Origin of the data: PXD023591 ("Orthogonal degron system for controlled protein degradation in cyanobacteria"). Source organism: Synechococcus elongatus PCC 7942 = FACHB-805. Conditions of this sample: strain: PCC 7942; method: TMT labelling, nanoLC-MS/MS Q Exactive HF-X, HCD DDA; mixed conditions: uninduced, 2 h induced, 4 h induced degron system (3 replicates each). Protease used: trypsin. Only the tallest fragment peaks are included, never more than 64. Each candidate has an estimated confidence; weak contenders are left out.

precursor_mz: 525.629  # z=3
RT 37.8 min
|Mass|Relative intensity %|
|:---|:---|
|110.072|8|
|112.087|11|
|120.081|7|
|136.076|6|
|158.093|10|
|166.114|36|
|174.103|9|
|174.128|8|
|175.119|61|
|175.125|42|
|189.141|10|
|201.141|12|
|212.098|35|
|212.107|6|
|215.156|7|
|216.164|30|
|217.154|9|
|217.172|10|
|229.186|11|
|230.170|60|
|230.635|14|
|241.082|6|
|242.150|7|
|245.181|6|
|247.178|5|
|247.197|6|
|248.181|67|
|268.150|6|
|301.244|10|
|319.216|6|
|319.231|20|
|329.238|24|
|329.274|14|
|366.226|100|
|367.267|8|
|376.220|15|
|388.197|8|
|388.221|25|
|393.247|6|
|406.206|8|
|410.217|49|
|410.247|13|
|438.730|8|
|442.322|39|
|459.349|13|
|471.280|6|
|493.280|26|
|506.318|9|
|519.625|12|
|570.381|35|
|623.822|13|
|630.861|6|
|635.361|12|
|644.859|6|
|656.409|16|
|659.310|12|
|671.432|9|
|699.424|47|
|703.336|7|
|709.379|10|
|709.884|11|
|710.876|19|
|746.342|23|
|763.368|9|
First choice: (tmt)-VLQELSSEERR (prob. 99%)
Modified residues: a TMT 6/10/11-plex tag on the N-terminus; Theoretical neutral mass: 1573.8627 Da; Explained intensity: 37%; Cleavages seen: 8 of 10; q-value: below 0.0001; Taxon: Synechococcus sp.; Observed mass: 1573.865 Da; Residues the ladder does not order: S6-E8
Assigned peaks:
112.087  imm(R-NH3)
158.093  y1-NH3
166.114  y2++
175.119  y1
230.170  cleaved tag
230.635  y3++
301.244  a1
329.238  b1
438.730  y7++
442.322  b2
519.625  precursor-H2O+++
570.381  b3
623.822  y10++
659.310  y5-NH3
671.432  a4
699.424  b4
746.342  y6-NH3
763.368  y6